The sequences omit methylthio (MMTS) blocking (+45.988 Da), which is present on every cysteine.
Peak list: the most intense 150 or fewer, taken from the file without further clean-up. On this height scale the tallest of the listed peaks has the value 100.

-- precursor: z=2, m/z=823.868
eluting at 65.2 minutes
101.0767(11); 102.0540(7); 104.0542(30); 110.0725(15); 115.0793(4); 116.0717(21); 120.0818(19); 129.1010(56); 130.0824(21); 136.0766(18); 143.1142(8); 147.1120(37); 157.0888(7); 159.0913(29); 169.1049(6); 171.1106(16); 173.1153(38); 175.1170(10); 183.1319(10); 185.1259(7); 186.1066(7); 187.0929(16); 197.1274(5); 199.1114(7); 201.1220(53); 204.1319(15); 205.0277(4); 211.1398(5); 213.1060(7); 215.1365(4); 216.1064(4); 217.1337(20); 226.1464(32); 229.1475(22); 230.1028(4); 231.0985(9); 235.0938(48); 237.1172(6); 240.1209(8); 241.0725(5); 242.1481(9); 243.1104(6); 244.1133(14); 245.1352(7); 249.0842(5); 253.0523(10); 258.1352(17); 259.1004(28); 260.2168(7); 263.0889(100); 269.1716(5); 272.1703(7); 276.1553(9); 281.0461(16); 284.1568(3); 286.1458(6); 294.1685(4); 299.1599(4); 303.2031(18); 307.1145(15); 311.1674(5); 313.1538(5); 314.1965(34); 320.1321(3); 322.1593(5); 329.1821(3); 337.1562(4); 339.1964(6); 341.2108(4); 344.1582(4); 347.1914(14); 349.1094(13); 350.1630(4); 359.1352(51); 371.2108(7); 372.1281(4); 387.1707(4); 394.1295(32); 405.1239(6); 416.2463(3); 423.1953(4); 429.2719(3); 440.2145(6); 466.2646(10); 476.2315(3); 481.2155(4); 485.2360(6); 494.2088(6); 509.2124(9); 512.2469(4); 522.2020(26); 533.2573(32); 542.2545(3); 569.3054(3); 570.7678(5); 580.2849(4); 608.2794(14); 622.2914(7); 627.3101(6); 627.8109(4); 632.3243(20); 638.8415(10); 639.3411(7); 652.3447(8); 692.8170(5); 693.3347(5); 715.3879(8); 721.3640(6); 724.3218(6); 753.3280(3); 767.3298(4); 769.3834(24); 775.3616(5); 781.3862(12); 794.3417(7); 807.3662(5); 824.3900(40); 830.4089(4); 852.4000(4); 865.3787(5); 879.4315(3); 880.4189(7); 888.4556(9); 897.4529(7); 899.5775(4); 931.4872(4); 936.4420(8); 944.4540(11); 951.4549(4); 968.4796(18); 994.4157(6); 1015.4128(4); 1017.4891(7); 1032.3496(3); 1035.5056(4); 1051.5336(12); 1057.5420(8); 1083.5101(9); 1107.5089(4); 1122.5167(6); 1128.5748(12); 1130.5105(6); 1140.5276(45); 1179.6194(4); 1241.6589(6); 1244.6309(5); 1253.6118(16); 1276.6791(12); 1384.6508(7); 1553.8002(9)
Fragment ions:
102.0540	Imm-E
104.0542	Imm-M
110.0725	Imm-H
129.1010	y1-H2O
147.1120	y1
235.0938	a2
263.0889	b2
276.1553	y2
329.1821	y3-H2O
347.1914	y3
394.1295	b3
423.1953	int HVGE
476.2315	y4
533.2573	y5
542.2545	y10 2+
570.7678	y11 2+
627.3101	y12 2+
627.8109	y12 2+ isotope
632.3243	y6
767.3298	y14 2+
769.3834	y7
879.4315	y8-H2O
880.4189	y8-NH3
951.4549	y9-NH3
968.4796	y9
1015.4128	b9
1083.5101	y10
1122.5167	y11-H2O
1140.5276	y11
1253.6118	y12
1384.6508	y13
Best candidate: ICMLGDAQHVGEAEK
Reliability: 99%
Other candidates: none found
Elemental formula: C67H111N19O23S3
Share of listed intensity explained: 33%
Residues whose order the peaks leave open: A7-Q8

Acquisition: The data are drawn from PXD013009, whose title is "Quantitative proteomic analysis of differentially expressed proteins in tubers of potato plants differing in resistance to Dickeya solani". The sample was sourced from Solanum tuberosum. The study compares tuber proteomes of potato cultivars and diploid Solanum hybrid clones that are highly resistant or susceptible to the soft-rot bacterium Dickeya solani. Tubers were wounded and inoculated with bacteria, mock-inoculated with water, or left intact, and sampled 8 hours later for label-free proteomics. Sample conditions: material: tuber tissue. Cleavage enzyme: trypsin. Acquisition instrument: Q Exactive.